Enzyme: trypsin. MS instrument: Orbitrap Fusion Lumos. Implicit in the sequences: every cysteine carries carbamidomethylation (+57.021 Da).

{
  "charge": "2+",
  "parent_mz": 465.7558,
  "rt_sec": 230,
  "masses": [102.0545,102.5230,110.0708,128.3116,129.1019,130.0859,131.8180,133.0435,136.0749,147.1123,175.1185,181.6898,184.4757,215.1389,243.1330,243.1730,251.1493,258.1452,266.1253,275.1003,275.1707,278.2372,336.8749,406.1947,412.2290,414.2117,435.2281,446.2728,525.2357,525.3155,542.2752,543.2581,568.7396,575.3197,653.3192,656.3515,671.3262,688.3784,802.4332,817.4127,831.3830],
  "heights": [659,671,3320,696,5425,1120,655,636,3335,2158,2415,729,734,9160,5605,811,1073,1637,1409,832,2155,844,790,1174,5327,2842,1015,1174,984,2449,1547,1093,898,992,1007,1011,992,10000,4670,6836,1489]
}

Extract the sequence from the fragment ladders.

With a charge of 2+, the precursor at m/z 465.7558 amounts to 929.497 Da as a neutral molecule.

y ladder, read from the C-terminal end, beginning with water plus a proton (19.018):
y1 147.1123: +128.0945 = K
y2 275.1707: +128.0584 = Q
y3 412.2290: +137.0583 = H
y4 525.3155: +113.0865 = L/I
y5 688.3784: +163.0629 = Y
y6 817.4127: +129.0343 = E
Subtract the last y ion from the whole peptide (MH+): 113.09 = L/I

Start at 1.007 (a proton) and follow the b series from the N-terminus:
b2 243.1330: +242.1257 = possibly E + L/I, or K + N (order not shown)
b3 406.1947: +163.0617 = Y
b5 656.3515: +250.1568 = possibly H + L/I (order not shown)
Going from the last b ion to the whole peptide (MH+ minus water): 256.14 = possibly K + Q (order not shown)

The peptide comes out as LEYLHQK, calculated mass 929.497 Da. The masses do not tell L from I, so that choice is not read from the ladders.

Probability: 99%
Peak identities:
y1 +K 147.1123
y2 +Q 275.1707
y3 +H 412.2290
y4 +L 525.3155
y5 +Y 688.3784
y6 +E 817.4127
b2 +LE 243.1330
b3 +Y 406.1947
b5 +LH 656.3515
y1-H2O 129.1019
y1-NH3 130.0859
y2-NH3 258.1452
a2 215.1389
int(LH) 251.1493
int(HQ) 266.1253
int(YLH) 414.2117
int(EYLH) 543.2581
imm E 102.0545
imm H 110.0708
imm Y 136.0749